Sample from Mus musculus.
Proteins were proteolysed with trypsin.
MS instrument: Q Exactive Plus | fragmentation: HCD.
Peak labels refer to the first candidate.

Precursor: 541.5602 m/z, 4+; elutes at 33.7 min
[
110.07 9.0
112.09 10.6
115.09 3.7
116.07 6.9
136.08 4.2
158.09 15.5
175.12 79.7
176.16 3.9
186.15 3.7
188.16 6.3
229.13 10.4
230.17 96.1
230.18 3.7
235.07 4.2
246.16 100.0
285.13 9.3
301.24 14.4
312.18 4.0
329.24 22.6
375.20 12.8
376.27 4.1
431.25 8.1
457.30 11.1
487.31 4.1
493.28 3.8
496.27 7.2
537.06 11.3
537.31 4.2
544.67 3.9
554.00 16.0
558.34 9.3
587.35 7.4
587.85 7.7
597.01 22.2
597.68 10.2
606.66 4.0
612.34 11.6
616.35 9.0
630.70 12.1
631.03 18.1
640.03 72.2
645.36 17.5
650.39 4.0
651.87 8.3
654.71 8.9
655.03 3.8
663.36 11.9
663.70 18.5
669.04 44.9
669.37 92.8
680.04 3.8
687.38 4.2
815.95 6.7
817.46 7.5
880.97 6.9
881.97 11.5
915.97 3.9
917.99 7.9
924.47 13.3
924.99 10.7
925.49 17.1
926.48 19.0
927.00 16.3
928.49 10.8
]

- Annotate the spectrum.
  y1 +R (175.12); y2 +A (246.16); y3 +E (375.20); y5^2+ +K[+229.1629]E (431.25); y11^2+ (917.99); y11^3+ (612.34); b1 +[+229.1629]-V (329.24); b2 +Q (457.30); b3 +T (558.34); b4 +E (687.38); b6^2+ +K[+229.1629]E (587.35); b7^2+ +E (651.87); b8^3+ +K[+229.1629] (554.00); b9^3+ +E (597.01); b10^3+ +E (640.03); y1-17 (158.09); y2-17 (229.13); b4-18 (669.37); a1 (301.24); precursor-18^4+ (537.06); int(EK[+229.1629]) (487.31); int(EK[+229.1629]E) (616.35); imm. R-17 (112.09); whole tag (230.17); precursor-18^4+ isotope (537.31); b6^2+ isotope (587.85)

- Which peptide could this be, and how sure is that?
  [+229.1629]-VQTEK[+229.1629]EEK[+229.1629]EEAR
Estimated confidence: 99%

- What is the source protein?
  Pre-mRNA-processing factor 40 homolog A (Prpf40a, Q9R1C7), residues 442 to 453.

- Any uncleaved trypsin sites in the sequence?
  n = 2; after K5 and K8.